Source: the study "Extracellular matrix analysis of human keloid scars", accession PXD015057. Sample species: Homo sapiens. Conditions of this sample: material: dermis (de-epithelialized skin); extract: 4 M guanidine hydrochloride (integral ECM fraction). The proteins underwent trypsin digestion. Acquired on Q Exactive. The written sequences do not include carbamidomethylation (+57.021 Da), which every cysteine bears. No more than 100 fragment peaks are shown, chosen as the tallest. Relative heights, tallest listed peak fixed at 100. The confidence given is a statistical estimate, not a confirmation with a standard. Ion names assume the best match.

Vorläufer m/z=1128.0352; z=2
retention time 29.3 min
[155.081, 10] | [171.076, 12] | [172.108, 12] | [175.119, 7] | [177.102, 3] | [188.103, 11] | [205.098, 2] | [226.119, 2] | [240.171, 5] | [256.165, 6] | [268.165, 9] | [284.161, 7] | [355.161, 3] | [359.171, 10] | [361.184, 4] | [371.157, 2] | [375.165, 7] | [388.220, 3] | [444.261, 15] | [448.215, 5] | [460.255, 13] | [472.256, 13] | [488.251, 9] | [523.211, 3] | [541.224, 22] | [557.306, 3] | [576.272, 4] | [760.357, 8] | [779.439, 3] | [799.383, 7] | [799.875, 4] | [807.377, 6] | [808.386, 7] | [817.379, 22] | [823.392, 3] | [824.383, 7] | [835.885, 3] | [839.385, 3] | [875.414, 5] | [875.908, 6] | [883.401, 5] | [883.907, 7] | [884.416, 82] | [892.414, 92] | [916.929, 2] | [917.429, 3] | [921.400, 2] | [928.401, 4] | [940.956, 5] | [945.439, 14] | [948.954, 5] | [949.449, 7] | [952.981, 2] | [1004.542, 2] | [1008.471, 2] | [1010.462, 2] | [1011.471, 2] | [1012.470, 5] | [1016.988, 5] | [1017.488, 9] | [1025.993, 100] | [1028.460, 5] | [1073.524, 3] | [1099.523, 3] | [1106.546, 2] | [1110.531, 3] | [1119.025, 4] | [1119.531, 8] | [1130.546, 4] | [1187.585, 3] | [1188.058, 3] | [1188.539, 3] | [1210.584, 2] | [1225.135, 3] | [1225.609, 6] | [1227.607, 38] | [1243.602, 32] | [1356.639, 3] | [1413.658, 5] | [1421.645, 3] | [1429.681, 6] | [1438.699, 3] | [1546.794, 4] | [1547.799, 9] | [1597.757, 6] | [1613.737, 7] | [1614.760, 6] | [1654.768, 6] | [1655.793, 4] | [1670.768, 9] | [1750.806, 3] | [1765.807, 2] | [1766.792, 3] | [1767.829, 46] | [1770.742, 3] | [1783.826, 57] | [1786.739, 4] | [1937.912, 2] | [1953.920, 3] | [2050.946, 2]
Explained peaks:
175.12	y1
361.18	y3
448.22	y4
576.27	y6
760.36	y8
817.38	y9
945.44	y10
1073.52	y11
1130.55	y12
1227.61	y13
1356.64	y14
1413.66	y15
1613.74	y17
807.38	y17(2+)
1670.77	y18
835.89	y18(2+)
1783.83	y19
892.41	y19(2+)
948.95	y20(2+)
1953.92	y21
1025.99	y22(2+)
1099.52	y23(2+)
205.10	b2
359.17	b4
472.26	b5
1028.46	b11
1438.70	b15
928.40	y10-17
1210.58	y13-17
1765.81	y19-18
1766.79	y19-17
883.40	y19-18(2+)
883.91	y19-17(2+)
1016.99	y22-18(2+)
1017.49	y22-17(2+)
824.38	b9-18
1010.46	b11-18
177.10	a2
444.26	a5
1119.03	prec-18(2+)
1119.53	prec-17(2+)
155.08	int. PG
171.08	int. P(ox)G
268.17	int. PGL
284.16	int. GLP(ox)
371.16	int. P(ox)GP(ox)S
541.22	int. P(ox)SGEPG
949.45	y20(2+) iso1
1011.47	b11-18 iso1
First choice: GFPGLP(ox)GP(ox)SGEPGKQGPSGASGER, 70%; or another sequence or form, 30%
Measured neutral mass: 2254.056 Da